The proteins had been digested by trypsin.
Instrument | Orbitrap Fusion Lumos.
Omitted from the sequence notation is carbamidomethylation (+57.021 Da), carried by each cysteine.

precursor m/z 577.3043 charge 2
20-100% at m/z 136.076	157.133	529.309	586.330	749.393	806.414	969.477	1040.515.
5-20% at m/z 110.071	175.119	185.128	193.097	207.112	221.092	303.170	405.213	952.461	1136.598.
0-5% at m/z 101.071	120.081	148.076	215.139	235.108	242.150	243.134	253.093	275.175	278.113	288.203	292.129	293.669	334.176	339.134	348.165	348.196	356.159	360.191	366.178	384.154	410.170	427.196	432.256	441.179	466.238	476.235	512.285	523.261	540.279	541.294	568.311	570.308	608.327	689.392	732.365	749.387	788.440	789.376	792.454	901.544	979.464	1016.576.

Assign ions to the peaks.
136.076: imm. Y
157.133: a2
175.119: y1
185.128: b2
193.097: int(YG-CO)
207.112: int(AY-CO)
221.092: int(YG)
235.108: int(AY)
278.113: int(GYG)
288.203: y2
292.129: int(AYG)
293.669: y6²⁺
384.154: int(YGY)
405.213: b4
432.256: y4
441.179: int(YGYG)
476.235: y9-H2O²⁺
512.285: y5-NH3
529.309: y5
586.330: y6
732.365: y7-NH3
749.393: y7
806.414: y8
969.477: y9
1040.515: y10

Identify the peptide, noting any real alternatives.
LAYGYGPGSLR (firm)